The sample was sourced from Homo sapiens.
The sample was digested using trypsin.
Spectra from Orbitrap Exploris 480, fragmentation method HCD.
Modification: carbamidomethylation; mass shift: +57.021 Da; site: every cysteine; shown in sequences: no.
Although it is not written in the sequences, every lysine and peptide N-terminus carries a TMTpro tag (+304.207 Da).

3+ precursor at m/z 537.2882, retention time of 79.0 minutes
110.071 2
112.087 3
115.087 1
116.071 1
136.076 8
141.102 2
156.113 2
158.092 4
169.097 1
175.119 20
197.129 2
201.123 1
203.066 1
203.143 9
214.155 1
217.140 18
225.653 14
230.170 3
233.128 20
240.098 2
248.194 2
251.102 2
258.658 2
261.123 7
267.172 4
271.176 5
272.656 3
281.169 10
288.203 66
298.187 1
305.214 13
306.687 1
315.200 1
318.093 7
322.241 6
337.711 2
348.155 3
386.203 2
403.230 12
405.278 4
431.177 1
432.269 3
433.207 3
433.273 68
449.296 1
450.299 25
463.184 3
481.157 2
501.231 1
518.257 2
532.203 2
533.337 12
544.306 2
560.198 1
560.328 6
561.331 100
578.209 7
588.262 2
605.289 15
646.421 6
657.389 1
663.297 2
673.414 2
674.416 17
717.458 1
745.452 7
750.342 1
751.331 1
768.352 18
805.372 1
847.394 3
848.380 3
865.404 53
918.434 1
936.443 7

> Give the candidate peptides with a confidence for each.
QQLAPYSDDLR, 99%

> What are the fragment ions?
561.331 (b2) | 433.273 (b1) | 288.203 (y2) | 865.404 (y7) | 233.128 (internal PY-CO) | 175.119 (y1) | 768.352 (y6) | 674.416 (b3) | 605.289 (y5) | 305.214 (tag ion) | 533.337 (a2) | 403.230 (y3) | 136.076 (Imm-Y) | 318.093 (internal SDD) | 578.209 (internal PYSDD) | 261.123 (internal PY) | 936.443 (y8) | 745.452 (b4) | 646.421 (a3) | 271.176 (y2-NH3) | 405.278 (a1) | 158.092 (y1-NH3) | 848.380 (y7-NH3) | 433.207 (y7++) | 348.155 (internal PYS) | 463.184 (internal PYSD) | 847.394 (y7-H2O) | 112.087 (Imm-R-NH3) | 481.157 (internal YSDD) | 518.257 (y4) | 386.203 (y3-NH3) | 588.262 (y5-NH3) | 141.102 (internal AP-CO) | 544.306 (b2-NH3) | 251.102 (internal YS) | 169.097 (internal AP) | 751.331 (y6-NH3) | 918.434 (y8-H2O) | 750.342 (y6-H2O) | 717.458 (a4) | 501.231 (y4-NH3) | 431.177 (internal SDDL) | 657.389 (b3-NH3) | 203.066 (internal SD)

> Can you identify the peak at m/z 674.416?
The m/z 674.416 peak is b3, meaning the first 3 residues (QQL), charge 1+.

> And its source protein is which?
Apolipoprotein A-I (APOA1, P15497, Bos taurus), residues 184 to 194.

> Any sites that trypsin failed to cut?
No missed sites.

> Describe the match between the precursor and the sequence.
Error -0.3 ppm vs. calculated m/z 537.2884.